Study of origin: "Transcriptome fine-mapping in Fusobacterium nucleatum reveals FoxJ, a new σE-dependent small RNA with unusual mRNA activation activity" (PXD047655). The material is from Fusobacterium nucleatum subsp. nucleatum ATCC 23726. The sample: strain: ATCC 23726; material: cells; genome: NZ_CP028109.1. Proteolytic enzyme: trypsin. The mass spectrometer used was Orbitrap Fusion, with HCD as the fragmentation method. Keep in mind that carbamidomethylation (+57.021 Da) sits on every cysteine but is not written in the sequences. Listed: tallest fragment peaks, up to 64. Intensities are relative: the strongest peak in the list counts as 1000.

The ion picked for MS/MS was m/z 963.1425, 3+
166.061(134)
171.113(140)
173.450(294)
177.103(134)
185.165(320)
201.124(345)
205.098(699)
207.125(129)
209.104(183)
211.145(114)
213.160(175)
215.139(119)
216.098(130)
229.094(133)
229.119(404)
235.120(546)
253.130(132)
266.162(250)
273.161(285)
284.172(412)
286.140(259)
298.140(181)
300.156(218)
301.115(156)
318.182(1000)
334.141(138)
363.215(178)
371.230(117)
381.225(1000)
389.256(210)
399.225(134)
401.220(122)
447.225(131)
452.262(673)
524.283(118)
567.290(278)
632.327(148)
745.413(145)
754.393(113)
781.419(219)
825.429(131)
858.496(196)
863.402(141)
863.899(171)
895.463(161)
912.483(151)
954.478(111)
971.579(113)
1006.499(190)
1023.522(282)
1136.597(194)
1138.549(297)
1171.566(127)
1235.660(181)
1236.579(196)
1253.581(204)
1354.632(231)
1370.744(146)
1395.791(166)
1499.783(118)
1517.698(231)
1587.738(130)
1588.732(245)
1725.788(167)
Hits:
1) FGIVEGLMTTIHAYTN[Deamidated]DQNTLDAPHK (confidence 98%)
Modified residues: deamidation on N16
Chemical formula: C127H195N33O42S
Theoretical neutral mass: 2886.3858 Da
Explained intensity: 72%
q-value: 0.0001
Protein match: Glyceraldehyde-3-phosphate dehydrogenase (gap, D5RAR0)
Protein positions: 167-192
Ion assignments: 284.172 [y2], 381.225 [y3], 452.262 [y4], 567.290 [y5], 781.419 [y7], 895.463 [y8], 1023.522 [y9], 1138.549 [y10], 1253.581 [y11], 1354.632 [y12], 1517.698 [y13], 1588.732 [y14], 1725.788 [y15], 863.402 [y15++], 1171.566 [y21++], 205.098 [b2], 318.182 [b3], 266.162 [y2-H2O], 363.215 [y3-H2O], 1006.499 [y9-NH3], 177.103 [a2], 171.113 [int(GI)], 185.165 [int(IV-CO)], 201.124 [int(VE-CO)], 207.125 [int(PH-CO)], 209.104 [int(HA)], 213.160 [int(IV)], 215.139 [int(TI)], 216.098 [int(NT)], 229.119 [int(VE)], 235.120 [int(PH)], 286.140 [int(VEG)], 300.156 [int(EGL)], 334.141 [int(MTT)], 399.225 [int(GIVE)], 447.225 [int(LMTT)], 863.899 [y15++ isotope]